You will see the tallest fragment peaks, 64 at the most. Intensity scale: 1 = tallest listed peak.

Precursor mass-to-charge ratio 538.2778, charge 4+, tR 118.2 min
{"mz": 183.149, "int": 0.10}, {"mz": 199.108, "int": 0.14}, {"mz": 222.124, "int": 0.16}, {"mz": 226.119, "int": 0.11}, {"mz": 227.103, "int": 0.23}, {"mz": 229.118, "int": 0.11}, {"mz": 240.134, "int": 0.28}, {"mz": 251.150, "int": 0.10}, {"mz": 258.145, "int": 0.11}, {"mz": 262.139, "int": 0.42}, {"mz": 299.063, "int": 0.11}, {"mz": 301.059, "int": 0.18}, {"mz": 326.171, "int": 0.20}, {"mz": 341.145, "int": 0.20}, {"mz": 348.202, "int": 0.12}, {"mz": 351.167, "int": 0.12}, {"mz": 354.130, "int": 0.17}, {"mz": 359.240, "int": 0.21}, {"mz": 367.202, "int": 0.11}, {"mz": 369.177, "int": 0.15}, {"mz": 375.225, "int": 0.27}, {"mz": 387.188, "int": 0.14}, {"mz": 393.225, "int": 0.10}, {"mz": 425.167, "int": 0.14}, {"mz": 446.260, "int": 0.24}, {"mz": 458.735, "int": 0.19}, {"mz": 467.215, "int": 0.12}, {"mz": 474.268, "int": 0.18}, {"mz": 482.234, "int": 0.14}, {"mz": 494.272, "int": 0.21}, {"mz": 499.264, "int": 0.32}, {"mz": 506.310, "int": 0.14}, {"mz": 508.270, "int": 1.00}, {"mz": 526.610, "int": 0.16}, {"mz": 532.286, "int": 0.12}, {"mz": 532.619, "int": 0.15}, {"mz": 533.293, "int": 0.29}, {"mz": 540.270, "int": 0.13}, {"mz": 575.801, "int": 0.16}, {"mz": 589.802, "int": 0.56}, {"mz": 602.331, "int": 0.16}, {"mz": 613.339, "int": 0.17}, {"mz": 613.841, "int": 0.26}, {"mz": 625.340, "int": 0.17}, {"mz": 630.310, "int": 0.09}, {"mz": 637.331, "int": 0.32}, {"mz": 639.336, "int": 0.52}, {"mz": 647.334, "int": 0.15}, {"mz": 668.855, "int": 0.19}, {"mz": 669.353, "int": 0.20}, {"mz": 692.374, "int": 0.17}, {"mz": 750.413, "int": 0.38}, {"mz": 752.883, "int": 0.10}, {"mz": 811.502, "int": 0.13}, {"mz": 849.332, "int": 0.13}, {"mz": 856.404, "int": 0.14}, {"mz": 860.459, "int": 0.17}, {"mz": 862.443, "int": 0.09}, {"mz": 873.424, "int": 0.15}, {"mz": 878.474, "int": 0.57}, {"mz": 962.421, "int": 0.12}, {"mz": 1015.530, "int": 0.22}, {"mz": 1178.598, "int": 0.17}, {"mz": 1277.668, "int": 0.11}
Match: VGVHIADVSHYVPENSALDK
Chance of being right: 0.99
Other candidates: none in contention
Modified residues: none; Chemical formula: C95H148N26O31; Theoretical neutral mass: 2149.0804 Da; Explained intensity: 53%; Bonds covered: 12 of 19; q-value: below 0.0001; Protein: Ribonuclease R (rnr, Q8KF23); Species: Chlorobaculum tepidum; Observed mass: 2149.082 Da
Interpreted peaks: 262.139 = y2, 375.225 = y3, 446.260 = y4, 533.293 = y5, 647.334 = y6, 873.424 = y8, 393.225 = b4, 506.310 = b5, 692.374 = b7, 878.474 = b9, 1015.530 = b10, 508.270 = b10 2+, 1178.598 = b11, 589.802 = b11 2+, 1277.668 = b12, 639.336 = b12 2+, 258.145 = y5-H2O 2+, 630.310 = y6-NH3, 856.404 = y8-NH3, 860.459 = b9-H2O, 499.264 = b10-H2O 2+, 199.108 = internal PE-CO, 227.103 = internal PE, 229.118 = internal LD, 251.150 = internal HI, 326.171 = internal VPE, 341.145 = internal PEN
Probable co-eluting peptide: EKEPLHQIYDALR [z=3] - 359.240 = y3, 387.188 = b3, 474.268 = y4, 637.331 = y5, 750.413 = y6, 862.443 = b7

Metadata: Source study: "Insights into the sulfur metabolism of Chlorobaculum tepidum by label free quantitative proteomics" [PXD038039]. Sampled organism(s): Chlorobaculum tepidum TLS. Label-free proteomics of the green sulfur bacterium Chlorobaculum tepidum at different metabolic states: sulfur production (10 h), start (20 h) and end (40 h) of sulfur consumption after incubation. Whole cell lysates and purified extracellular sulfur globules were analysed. The sample: material: whole cell lysate; time: 20 hours post incubation. Enzyme: trypsin. Fragmentation used: HCD.